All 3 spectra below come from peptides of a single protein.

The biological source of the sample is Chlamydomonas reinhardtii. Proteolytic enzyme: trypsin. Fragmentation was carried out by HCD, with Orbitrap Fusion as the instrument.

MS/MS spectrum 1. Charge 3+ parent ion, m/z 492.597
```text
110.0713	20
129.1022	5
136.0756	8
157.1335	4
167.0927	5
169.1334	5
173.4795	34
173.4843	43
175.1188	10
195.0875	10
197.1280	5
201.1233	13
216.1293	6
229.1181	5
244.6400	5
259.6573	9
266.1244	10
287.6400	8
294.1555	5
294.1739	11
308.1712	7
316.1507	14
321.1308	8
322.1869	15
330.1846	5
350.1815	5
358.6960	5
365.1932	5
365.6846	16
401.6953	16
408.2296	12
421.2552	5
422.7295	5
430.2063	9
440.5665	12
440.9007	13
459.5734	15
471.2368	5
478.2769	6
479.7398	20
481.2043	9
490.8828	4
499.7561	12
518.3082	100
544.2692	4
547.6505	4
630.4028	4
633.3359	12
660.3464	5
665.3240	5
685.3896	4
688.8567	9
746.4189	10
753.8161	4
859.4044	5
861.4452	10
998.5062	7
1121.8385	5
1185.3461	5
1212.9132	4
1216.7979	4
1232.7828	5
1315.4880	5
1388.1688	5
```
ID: VGHALHDLDPVFR, probability 99%
Fragment assignments:
```text
110.0713	20 Imm-H
129.1022	5 a2
136.0756	8 unknown
157.1335	4 unknown
167.0927	5 int GH-CO
169.1334	5 int PV-CO
173.4795	34 unknown
173.4843	43 unknown
175.1188	10 y1
195.0875	10 int GH
197.1280	5 int PV
201.1233	13 int DL-CO
216.1293	6 unknown
229.1181	5 int DL
244.6400	5 unknown
259.6573	9 y4++
266.1244	10 int GHA
287.6400	8 unknown
294.1555	5 b3
294.1739	11 unknown
308.1712	7 b6++
316.1507	14 unknown
321.1308	8 unknown
322.1869	15 y2
330.1846	5 unknown
350.1815	5 unknown
358.6960	5 unknown
365.1932	5 b4
365.6846	16 b7++
401.6953	16 unknown
408.2296	12 unknown
421.2552	5 y3
422.7295	5 unknown
430.2063	9 unknown
440.5665	12 y11+++
440.9007	13 y11+++ M+1
459.5734	15 y12+++
471.2368	5 unknown
478.2769	6 b5
479.7398	20 b9++
481.2043	9 int HDLD
490.8828	4 unknown
499.7561	12 y8++
518.3082	100 y4
544.2692	4 unknown
547.6505	4 unknown
630.4028	4 unknown
633.3359	12 y5
660.3464	5 y11++
665.3240	5 unknown
685.3896	4 unknown
688.8567	9 y12++
746.4189	10 y6
753.8161	4 unknown
859.4044	5 unknown
861.4452	10 y7
998.5062	7 y8
1121.8385	5 unknown
1185.3461	5 unknown
1212.9132	4 unknown
1216.7979	4 unknown
1232.7828	5 unknown
1315.4880	5 unknown
1388.1688	5 unknown
```

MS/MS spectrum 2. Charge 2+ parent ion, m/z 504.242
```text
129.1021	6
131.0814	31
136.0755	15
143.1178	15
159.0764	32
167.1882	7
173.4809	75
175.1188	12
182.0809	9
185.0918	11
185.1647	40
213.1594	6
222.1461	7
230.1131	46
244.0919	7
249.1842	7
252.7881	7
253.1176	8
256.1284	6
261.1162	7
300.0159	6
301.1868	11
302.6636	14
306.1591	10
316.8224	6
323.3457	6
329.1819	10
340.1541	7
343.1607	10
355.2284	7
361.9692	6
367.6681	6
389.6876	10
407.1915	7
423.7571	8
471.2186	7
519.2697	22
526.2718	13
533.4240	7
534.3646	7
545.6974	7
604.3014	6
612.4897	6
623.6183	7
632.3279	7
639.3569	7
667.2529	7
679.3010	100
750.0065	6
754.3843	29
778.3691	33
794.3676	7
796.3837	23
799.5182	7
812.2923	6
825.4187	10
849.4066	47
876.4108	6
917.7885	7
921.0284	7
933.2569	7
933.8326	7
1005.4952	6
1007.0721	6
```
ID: SAAVC[+57.0215]NVMR, probability 99%
Fragment assignments:
```text
129.1021	6 unknown
131.0814	31 a2
136.0755	15 unknown
143.1178	15 unknown
159.0764	32 b2
167.1882	7 unknown
173.4809	75 unknown
175.1188	12 y1
182.0809	9 unknown
185.0918	11 unknown
185.1647	40 unknown
213.1594	6 unknown
222.1461	7 unknown
230.1131	46 b3
244.0919	7 unknown
249.1842	7 unknown
252.7881	7 unknown
253.1176	8 unknown
256.1284	6 unknown
261.1162	7 unknown
300.0159	6 unknown
301.1868	11 a4
302.6636	14 unknown
306.1591	10 y2
316.8224	6 unknown
323.3457	6 unknown
329.1819	10 b4
340.1541	7 y5++
343.1607	10 unknown
355.2284	7 unknown
361.9692	6 unknown
367.6681	6 unknown
389.6876	10 y6++
407.1915	7 unknown
423.7571	8 unknown
471.2186	7 unknown
519.2697	22 y4
526.2718	13 unknown
533.4240	7 unknown
534.3646	7 unknown
545.6974	7 unknown
604.3014	6 unknown
612.4897	6 unknown
623.6183	7 unknown
632.3279	7 unknown
639.3569	7 unknown
667.2529	7 unknown
679.3010	100 y5
750.0065	6 unknown
754.3843	29 unknown
778.3691	33 y6
794.3676	7 unknown
796.3837	23 unknown
799.5182	7 unknown
812.2923	6 unknown
825.4187	10 unknown
849.4066	47 y7
876.4108	6 unknown
917.7885	7 unknown
921.0284	7 unknown
933.2569	7 unknown
933.8326	7 unknown
1005.4952	6 unknown
1007.0721	6 unknown
```

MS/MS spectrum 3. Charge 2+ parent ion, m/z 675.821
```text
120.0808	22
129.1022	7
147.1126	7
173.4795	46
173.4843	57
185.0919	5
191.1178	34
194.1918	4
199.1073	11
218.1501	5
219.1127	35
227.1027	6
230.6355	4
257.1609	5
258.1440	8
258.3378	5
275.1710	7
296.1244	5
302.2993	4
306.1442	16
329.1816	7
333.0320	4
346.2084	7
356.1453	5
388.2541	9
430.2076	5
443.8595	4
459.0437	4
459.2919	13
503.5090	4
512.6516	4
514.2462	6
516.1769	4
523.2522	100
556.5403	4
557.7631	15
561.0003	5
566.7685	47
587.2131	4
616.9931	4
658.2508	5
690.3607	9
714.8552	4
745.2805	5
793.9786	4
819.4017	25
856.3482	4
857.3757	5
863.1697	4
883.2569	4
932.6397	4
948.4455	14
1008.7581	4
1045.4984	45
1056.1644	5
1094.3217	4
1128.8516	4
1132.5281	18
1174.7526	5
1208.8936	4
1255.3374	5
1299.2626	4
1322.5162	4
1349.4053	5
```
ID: FASPEEC[+57.0215]AALQK, probability 99%
Fragment assignments:
```text
120.0808	22 Imm-F
129.1022	7 y1-H2O
147.1126	7 y1
173.4795	46 unknown
173.4843	57 unknown
185.0919	5 int SP
191.1178	34 a2
194.1918	4 unknown
199.1073	11 int PE-CO
218.1501	5 unknown
219.1127	35 b2
227.1027	6 int PE
230.6355	4 unknown
257.1609	5 y2-H2O
258.1440	8 y2-NH3
258.3378	5 unknown
275.1710	7 y2
296.1244	5 unknown
302.2993	4 unknown
306.1442	16 b3
329.1816	7 unknown
333.0320	4 unknown
346.2084	7 unknown
356.1453	5 int PEE
388.2541	9 y3
430.2076	5 unknown
443.8595	4 unknown
459.0437	4 unknown
459.2919	13 y4
503.5090	4 unknown
512.6516	4 unknown
514.2462	6 y9-H2O++
516.1769	4 int PEEC[+57.0215]
523.2522	100 y9++
556.5403	4 unknown
557.7631	15 y10-H2O++
561.0003	5 unknown
566.7685	47 y10++
587.2131	4 int PEEC[+57.0215]A
616.9931	4 unknown
658.2508	5 int PEEC[+57.0215]AA
690.3607	9 y6
714.8552	4 unknown
745.2805	5 unknown
793.9786	4 unknown
819.4017	25 y7
856.3482	4 unknown
857.3757	5 unknown
863.1697	4 unknown
883.2569	4 unknown
932.6397	4 unknown
948.4455	14 y8
1008.7581	4 unknown
1045.4984	45 y9
1056.1644	5 unknown
1094.3217	4 unknown
1128.8516	4 unknown
1132.5281	18 y10
1174.7526	5 unknown
1208.8936	4 unknown
1255.3374	5 unknown
1299.2626	4 unknown
1322.5162	4 unknown
1349.4053	5 unknown
```

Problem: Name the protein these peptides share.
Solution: Phytanoyl-CoA dioxygenase (CHLRE_16g673281v5, A8J3C7).

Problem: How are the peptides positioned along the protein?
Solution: FASPEECAALQK (37-48), VGHALHDLDPVFR (111-123), SAAVCNVMR (128-136).

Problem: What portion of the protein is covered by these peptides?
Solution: 34 of its 295 residues (12%).